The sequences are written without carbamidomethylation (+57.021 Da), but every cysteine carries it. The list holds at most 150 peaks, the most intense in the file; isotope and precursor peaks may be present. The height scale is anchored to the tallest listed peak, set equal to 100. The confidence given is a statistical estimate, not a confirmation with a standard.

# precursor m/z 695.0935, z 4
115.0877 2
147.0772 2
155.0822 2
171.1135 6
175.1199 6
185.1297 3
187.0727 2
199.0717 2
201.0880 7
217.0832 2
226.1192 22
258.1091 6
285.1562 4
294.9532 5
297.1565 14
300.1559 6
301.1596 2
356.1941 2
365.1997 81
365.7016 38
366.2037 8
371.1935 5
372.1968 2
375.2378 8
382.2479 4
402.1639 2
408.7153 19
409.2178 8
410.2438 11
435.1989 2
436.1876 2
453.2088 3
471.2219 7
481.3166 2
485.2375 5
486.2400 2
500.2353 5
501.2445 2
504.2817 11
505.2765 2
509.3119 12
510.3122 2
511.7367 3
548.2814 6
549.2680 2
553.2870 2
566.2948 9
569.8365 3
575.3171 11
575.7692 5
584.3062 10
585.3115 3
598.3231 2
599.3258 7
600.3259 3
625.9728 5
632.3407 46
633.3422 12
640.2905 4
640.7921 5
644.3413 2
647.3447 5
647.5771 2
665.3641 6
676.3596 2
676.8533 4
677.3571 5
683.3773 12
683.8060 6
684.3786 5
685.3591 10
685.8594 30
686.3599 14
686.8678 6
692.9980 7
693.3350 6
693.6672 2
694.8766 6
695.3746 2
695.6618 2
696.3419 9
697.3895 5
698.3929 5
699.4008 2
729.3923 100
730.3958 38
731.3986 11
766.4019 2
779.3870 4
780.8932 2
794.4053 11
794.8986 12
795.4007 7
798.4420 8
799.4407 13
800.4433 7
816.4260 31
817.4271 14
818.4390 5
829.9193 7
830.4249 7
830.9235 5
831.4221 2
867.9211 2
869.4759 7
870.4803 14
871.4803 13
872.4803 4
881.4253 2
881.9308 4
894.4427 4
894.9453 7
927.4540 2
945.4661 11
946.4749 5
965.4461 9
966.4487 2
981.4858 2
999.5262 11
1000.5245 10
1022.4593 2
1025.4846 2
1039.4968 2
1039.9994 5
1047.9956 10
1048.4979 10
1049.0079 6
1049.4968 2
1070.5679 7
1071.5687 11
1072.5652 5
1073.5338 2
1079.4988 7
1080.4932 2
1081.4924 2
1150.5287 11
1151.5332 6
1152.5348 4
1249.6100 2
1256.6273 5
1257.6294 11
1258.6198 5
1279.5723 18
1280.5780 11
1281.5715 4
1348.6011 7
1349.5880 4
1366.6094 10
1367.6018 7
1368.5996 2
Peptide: SSPQALVPNGRQPEGEGGAESPGAESLR [0.90]
Mods: none | Precursor mass error: +2.6 ppm | Bond coverage: 13 of 27
Identified fragments:
ion	m/z
y(1)	175.1199
y(3)	375.2378
y(4)	504.2817
y(5)	575.3171
y(6)	632.3407
y(7)	729.3923
y(7)^2+	365.1997
y(8)	816.4260
y(8)^2+	408.7153
y(9)	945.4661
y(11)	1073.5338
y(21)^2+	1047.9956
b(5)	471.2219
b(6)	584.3062
b(7)	683.3773
b(18)^2+	881.4253
b(20)^2+	981.4858
y(7)-18^2+	356.1941
y(9)-18	927.4540
y(21)-17^2+	1039.4968
b(5)-18	453.2088
b(6)-18	566.2948
b(7)-18	665.3641
a(2)	147.0772
internal PG	155.0822
internal AL	185.1297
internal EG	187.0727
internal ES-18	199.0717
internal AE	201.0880
internal ES	217.0832
internal PQ	226.1192
internal GAE	258.1091
internal PQA	297.1565
internal PQAL	410.2438
internal PQALV	509.3119
internal PNGRQ	553.2870
y(7)^2+ M+1	365.7016
y(7)^2+ M+2	366.2037
y(8)^2+ M+1	409.2178
internal PQALV M+1	510.3122
b(6) M+1	585.3115
y(6) M+1	633.3422
b(7) M+1	684.3786
y(7) M+1	730.3958
y(7) M+2	731.3986
y(8) M+1	817.4271
y(9) M+1	946.4749
y(21)-17^2+ M+1	1039.9994
y(21)^2+ M+1	1048.4979
y(21)^2+ M+2	1049.0079

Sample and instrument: The sample was sourced from Homo sapiens. The proteins had been digested by trypsin. The fragments were produced by HCD.